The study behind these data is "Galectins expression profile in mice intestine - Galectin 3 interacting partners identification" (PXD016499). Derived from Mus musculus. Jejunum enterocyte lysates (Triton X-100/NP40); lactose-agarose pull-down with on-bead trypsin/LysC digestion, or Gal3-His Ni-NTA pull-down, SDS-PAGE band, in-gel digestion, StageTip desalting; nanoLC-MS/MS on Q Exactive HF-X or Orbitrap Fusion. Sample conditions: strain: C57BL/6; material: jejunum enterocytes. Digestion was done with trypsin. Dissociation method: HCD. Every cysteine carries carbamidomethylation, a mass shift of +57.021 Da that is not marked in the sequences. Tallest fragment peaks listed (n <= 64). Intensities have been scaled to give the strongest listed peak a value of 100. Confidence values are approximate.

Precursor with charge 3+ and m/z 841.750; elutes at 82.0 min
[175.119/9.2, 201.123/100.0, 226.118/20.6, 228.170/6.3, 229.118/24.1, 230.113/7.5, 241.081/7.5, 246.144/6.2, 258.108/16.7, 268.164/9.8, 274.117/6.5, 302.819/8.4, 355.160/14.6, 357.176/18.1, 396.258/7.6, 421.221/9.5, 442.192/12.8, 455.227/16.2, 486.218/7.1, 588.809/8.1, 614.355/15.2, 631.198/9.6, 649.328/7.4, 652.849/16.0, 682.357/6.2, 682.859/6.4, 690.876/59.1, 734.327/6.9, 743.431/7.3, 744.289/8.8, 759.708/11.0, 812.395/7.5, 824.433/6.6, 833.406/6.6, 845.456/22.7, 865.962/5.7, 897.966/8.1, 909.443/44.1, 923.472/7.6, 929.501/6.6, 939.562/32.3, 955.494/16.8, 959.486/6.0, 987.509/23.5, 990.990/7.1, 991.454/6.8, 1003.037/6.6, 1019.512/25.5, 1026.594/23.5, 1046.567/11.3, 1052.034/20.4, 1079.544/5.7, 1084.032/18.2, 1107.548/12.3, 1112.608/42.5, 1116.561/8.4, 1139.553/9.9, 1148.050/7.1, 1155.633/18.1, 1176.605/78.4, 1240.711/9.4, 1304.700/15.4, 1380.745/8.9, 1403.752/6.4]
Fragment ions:
175.119	y1
201.123	a2
228.170	internal VK
229.118	b2
230.113	internal QE-CO
258.108	internal QE
268.164	internal PGL
357.176	b3
396.258	internal KPGL
421.221	y3
455.227	y7++
486.218	b4
588.809	y10++
649.328	y5
652.849	y11++
812.395	y6
865.962	y15-CH4SO++
897.966	y15++
909.443	y7
955.494	y16++
987.509	y18-CH4SO++
990.990	y17++
1019.512	y18++
1052.034	y19-CH4SO++
1079.544	y9
1084.032	y19++
1112.608	y10-CH4SO
1139.553	y20-NH3++
1148.050	y20++
1176.605	y10
1304.700	y11
1403.752	y12
Top candidate: DIQEGADM(ox)LMVKPGLPYLDM(ox)VR
Chance of being right: 0.60
Runners-up: DIQEGADMLM(ox)VKPGLPYLDM(ox)VR [0.40]
Protein: Delta-aminolevulinic acid dehydratase (Alad, P10518); Protein's organism: Mus musculus